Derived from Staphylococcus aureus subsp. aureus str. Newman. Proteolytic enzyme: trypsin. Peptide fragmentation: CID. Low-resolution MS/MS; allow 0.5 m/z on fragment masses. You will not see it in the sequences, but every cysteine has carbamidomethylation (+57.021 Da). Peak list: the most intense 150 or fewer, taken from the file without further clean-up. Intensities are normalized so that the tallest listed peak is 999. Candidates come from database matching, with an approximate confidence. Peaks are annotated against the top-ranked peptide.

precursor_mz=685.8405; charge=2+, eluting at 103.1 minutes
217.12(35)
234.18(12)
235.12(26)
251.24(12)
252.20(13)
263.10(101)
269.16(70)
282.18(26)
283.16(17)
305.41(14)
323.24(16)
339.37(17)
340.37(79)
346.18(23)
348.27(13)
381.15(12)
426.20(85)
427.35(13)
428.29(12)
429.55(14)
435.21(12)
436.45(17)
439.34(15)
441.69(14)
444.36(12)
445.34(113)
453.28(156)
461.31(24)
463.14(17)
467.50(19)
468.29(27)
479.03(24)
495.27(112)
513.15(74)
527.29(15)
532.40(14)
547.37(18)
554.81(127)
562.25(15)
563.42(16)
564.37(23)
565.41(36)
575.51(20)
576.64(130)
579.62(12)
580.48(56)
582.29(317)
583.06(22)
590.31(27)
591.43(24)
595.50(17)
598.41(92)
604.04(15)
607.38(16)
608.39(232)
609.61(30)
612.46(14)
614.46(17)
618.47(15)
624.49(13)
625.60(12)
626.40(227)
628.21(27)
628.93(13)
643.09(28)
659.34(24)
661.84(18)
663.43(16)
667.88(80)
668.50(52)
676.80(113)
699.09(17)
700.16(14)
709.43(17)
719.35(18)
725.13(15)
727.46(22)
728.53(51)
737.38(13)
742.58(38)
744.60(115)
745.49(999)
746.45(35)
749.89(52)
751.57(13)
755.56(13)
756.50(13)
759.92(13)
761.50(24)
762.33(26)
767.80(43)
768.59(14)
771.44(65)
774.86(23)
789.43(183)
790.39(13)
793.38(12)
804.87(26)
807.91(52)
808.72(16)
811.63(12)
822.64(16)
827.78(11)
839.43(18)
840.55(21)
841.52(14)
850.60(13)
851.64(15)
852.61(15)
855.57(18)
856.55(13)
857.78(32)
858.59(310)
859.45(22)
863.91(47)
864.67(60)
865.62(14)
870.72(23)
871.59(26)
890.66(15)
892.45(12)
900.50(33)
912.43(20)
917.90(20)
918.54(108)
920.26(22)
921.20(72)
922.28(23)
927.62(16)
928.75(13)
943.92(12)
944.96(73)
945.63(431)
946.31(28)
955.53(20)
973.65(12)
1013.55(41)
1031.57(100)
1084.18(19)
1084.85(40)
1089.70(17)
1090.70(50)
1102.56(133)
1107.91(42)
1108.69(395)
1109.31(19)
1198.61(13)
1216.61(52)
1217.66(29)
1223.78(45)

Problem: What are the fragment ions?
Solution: 269.16 y2 | 340.37 y3 | 453.28 y4 | 582.29 y5 | 745.49 y6 | 858.59 y7 | 945.63 y8 | 1108.69 y9 | 554.81 y9++ | 1223.78 y10 | 263.10 b2 | 426.20 b3 | 626.40 b5 | 789.43 b6 | 918.54 b7 | 1031.57 b8 | 1102.56 b9 | 1216.61 b10 | 564.37 y5-H2O | 565.41 y5-NH3 | 727.46 y6-H2O | 728.53 y6-NH3 | 840.55 y7-H2O | 1090.70 y9-H2O | 495.27 b4-H2O | 608.39 b5-H2O | 771.44 b6-H2O | 900.50 b7-H2O | 1013.55 b8-H2O | 235.12 a2 | 598.41 a5 | 676.80 parent-H2O++ | 427.35 b3 M+1 | 746.45 y6 M+1 | 790.39 b6 M+1 | 859.45 y7 M+1 | 1217.66 b10 M+1

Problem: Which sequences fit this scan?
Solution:
1. FDYSLYELANK(+8.01), 99%